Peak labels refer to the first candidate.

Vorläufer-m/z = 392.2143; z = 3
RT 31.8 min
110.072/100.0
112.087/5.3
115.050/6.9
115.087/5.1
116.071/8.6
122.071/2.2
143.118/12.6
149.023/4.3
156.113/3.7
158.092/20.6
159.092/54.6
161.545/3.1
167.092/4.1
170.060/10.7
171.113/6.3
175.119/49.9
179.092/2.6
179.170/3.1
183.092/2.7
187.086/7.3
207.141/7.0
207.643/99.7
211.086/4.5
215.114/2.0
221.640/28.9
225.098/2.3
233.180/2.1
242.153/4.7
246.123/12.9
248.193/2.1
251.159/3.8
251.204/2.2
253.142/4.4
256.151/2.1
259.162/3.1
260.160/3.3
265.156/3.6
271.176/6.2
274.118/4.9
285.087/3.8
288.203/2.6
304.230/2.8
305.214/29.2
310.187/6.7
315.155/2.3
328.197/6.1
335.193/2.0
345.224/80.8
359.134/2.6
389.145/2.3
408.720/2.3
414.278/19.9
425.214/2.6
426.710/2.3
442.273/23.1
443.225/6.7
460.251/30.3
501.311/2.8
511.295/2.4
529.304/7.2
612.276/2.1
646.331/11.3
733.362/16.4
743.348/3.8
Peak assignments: y1 at 175.119, y2 at 288.203, y3 at 345.224, y4 at 460.251, y5 at 646.331, y6 at 733.362, b1 at 442.273, b1 2+ at 221.640, b2 at 529.304, b2 2+ at 265.156, y1-NH3 at 158.092, y2-NH3 at 271.176, y3-NH3 at 328.197, y4-NH3 at 443.225, y5-NH3 2+ at 315.155, b2-H2O at 511.295, b2-H2O 2+ at 256.151, a1 at 414.278, a2 at 501.311, internal GL-CO at 143.118, internal GL at 171.113, internal SW-CO at 246.123, internal SW at 274.118, internal WDG at 359.134, internal SWD at 389.145, Imm-H at 110.072, Imm-R-NH3 at 112.087, Imm-W at 159.092, tag ion at 305.214
Potential peptides: {"[TMTpro]-HSWDGLR": 0.99}
Mods: a TMTpro tag on the N-terminus
Elemental formula: C46[13C]7H80N14[15N]2O14
Error: -0.4 ppm
Explained intensity: 70%
Cleavages seen: 6 of 6
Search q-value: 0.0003
Order taken from the database: none

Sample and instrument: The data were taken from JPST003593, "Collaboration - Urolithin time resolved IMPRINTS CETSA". Taxon: Homo sapiens. Time-resolved IMPRINTS-CETSA was used to profile changes in protein thermal stability and abundance in HEK293 cells treated with urolithin. Cells from three biological replicates treated with DMSO or urolithin for 30 min, 2 h, 6 h and 12 h were heated and multiplexed with TMT16 labels, and each multiplex was fractionated before LC-MS. Proteins were digested with trypsin. Fragment spectra were generated by HCD and measured on Q Exactive.